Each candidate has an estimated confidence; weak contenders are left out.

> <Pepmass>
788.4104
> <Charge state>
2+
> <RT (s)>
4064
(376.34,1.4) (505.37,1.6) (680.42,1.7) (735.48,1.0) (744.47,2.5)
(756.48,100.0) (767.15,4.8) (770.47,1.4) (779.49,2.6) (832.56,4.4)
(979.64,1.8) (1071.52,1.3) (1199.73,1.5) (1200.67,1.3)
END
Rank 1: [TMT6plex]-M[Oxidation]GYFPTEEK[TMT6plex]
Reliability: very likely
Modified residues: a TMT 6/10/11-plex tag on the N-terminus, oxidation on M1 and a TMT 6/10/11-plex tag on K9
Intensity explained: 14%
Bond coverage: 5 of 8
Fragment matches: 832.56 y5, 779.49 prec-H2O++, 744.47 b4, 979.64 y6, 505.37 y2, 1199.73 y8, 376.34 y1, 1071.52 b7, 1200.67 b8

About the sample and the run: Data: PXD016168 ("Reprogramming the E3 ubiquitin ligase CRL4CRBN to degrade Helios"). The sample comes from Homo sapiens. Conditions of this sample: run type: fraction series; strain: Jurkat; material: cells; health: T-cell acute lymphoblastic leukemia cell line; time: 4 hours; tmt channels: vehicle (DMSO) x3, ALV1 1 µM, ALV2 1 µM; fraction: 12. The digestion used trypsin. Mass spectrometer: Orbitrap Fusion Lumos. Fragmentation method: CID. Fragment m/z values are accurate only to about 0.5.